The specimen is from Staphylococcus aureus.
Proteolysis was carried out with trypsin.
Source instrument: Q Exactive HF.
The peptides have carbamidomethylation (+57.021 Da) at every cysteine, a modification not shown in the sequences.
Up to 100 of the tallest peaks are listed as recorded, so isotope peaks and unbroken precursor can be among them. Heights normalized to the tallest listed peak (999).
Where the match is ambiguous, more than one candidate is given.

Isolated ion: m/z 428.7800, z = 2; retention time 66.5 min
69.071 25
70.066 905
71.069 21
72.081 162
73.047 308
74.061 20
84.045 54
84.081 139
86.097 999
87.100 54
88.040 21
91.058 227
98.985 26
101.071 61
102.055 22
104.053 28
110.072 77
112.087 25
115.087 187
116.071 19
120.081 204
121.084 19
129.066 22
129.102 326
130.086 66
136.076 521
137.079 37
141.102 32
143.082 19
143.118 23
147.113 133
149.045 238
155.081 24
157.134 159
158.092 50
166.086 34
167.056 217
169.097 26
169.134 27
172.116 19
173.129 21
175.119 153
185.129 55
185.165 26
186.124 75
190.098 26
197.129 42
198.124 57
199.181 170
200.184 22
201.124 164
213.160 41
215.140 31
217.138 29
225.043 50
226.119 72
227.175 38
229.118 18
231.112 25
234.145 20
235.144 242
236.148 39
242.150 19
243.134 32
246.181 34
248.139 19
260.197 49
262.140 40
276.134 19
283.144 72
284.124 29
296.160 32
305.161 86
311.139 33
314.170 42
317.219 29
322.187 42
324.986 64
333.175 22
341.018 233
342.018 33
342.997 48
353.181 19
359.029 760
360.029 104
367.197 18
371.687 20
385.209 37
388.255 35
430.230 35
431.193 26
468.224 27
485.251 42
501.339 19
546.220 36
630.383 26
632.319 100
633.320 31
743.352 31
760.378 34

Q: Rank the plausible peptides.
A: IIELAAVK (99%)

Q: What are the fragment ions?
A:
86.097: imm(L/I)
129.102: y(1)-H2O
199.181: a(2)
72.081: imm(V)
84.081: imm(K-NH3)
147.113: y(1)
130.086: y(1)-NH3
84.045: imm(E-H2O)
87.100: imm(L/I) 13C
227.175: b(2)
388.255: y(4)
246.181: y(2)
317.219: y(3)
630.383: y(6)
200.184: a(2) 13C
102.055: imm(E)
501.339: y(5)

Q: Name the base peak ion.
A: m/z 86.097, ion imm(L/I), the immonium ion of leucine or isoleucine.

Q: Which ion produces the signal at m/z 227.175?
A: For m/z 227.175, the assignment is b(2): the first 2 residues (II), charge 1+.

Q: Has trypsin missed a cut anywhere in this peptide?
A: The peptide contains none.

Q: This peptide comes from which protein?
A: DNA polymerase III PolC-type (polC, P0C1P9), residues 437 to 444; the same sequence is also encoded elsewhere (other genes: 6).